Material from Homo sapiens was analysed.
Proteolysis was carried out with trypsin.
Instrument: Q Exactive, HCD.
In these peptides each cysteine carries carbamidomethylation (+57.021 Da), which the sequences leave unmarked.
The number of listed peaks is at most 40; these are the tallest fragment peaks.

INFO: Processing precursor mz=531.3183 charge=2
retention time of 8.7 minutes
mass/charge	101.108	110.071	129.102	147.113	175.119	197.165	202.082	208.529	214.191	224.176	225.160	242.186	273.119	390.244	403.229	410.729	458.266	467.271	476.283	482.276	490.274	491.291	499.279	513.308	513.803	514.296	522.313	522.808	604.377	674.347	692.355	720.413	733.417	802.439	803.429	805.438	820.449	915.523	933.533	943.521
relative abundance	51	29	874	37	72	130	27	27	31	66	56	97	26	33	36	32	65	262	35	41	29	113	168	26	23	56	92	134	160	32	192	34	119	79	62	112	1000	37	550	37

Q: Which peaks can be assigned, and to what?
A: {"y1": 147.11, "y3": 390.24, "y4": 491.29, "y5": 604.38, "y6": 733.42, "y7": 820.45, "y7²⁺": 410.73, "y8": 933.53, "y8²⁺": 467.27, "b2": 242.19, "b8": 915.52, "y1-H2O": 129.10, "y7-H2O": 802.44, "y7-NH3": 803.43, "b2-H2O": 224.18, "b2-NH3": 225.16, "a1": 101.11, "a2": 214.19, "parent-H2O²⁺": 522.31, "parent-NH3²⁺": 522.81}

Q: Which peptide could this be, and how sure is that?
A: KLSELTSRK
Confidence: 0.99
Not ruled out: none

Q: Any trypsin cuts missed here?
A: 2 found, after K1 and R8.